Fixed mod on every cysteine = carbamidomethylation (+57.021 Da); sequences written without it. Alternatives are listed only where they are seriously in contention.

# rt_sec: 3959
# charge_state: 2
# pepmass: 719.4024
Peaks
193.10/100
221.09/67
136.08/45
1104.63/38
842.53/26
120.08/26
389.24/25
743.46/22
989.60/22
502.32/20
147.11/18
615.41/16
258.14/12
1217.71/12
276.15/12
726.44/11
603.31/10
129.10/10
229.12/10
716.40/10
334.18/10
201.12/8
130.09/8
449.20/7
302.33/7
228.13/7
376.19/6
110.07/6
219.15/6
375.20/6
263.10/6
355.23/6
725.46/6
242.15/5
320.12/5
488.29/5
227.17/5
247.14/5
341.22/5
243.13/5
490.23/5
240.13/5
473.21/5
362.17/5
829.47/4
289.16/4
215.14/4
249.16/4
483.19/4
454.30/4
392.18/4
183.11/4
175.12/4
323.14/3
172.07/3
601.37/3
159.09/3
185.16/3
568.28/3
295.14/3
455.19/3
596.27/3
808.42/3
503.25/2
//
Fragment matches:
y1	147.11
y2	276.15
y3	389.24
y4	502.32
y5	615.41
y6	743.46
y7	842.53
y8	989.60
y9	1104.63
y10	1217.71
b2	221.09
b3	334.18
b4	449.20
b5	596.27
y1-H2O	129.10
y1-NH3	130.09
y2-H2O	258.14
y6-H2O	725.46
y6-NH3	726.44
a2	193.10
a5	568.28
int LD-CO	201.12
int LE-CO	215.14
int FV-CO	219.15
int LL	227.17
int VQ	228.13
int LD	229.12
int QL	242.15
int LE	243.13
int FV	247.14
int DF	263.10
int VQL	341.22
int QLL	355.23
int DFV	362.17
int FVQ	375.20
int LDF	376.19
int YLD	392.18
int VQLL	454.30
int FVQL	488.29
int DFVQ	490.23
immonium F	120.08
immonium Y	136.08
Candidates, best first: {"GYLDFVQLLLEK": "very high"}
Mods: none | Molecular formula: C69H108N14O19 | Theoretical neutral mass: 1436.7915 Da | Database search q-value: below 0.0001 | From protein: Protein 21.1 (QR46_1360, A0A132NX33) | Position in protein: 367-378 | Species: Giardia duodenalis | Residues whose order the peaks leave open: G1-Y2

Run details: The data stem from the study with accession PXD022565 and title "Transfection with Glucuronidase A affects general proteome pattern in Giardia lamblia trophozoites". organism=Giardia duodenalis assemblage B. Conditions of this sample: strain: WBC6; material: trophozoites; genotype: wild type (untransfected); medium: modified TYI-S-33. Digested with trypsin. The fragmentation method was HCD, and the measurements were made on Q Exactive HF.